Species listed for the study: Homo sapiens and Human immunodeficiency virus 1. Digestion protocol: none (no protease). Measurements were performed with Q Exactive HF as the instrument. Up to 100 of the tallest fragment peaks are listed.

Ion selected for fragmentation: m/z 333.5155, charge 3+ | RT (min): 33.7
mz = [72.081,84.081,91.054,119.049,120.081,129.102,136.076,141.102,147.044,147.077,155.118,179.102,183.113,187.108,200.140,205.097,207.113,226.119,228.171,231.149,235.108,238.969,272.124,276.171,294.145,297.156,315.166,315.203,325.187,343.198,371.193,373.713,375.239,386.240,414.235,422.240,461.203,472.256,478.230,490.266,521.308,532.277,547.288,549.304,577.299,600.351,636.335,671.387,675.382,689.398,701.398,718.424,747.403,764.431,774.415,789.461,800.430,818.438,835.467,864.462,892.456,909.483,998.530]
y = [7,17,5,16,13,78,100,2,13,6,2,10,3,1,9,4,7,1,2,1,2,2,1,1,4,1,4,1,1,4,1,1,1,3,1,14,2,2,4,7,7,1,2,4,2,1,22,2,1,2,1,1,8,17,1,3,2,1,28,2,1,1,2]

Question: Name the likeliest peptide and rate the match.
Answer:
1. YAKDVKFGA | near certain, 99%

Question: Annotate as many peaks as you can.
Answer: 147.077 (y2), 294.145 (y3), 422.240 (y4), 521.308 (y5), 636.335 (y6), 764.431 (y7), 835.467 (y8), 235.108 (b2), 478.230 (b4), 577.299 (b5), 909.483 (b8), 747.403 (y7-NH3), 373.713 (y7-H2O++), 818.438 (y8-NH3), 461.203 (b4-NH3), 892.456 (b8-NH3), 207.113 (a2), 549.304 (a5), 998.530 (precursor), 200.140 (int AK), 205.097 (int FG), 228.171 (int VK), 276.171 (int KF), 315.166 (int AKD), 343.198 (int KDV), 375.239 (int VKF), 414.235 (int AKDV), 490.266 (int DVKF), 72.081 (Imm-V), 84.081 (Imm-K-NH3), 120.081 (Imm-F), 136.076 (Imm-Y)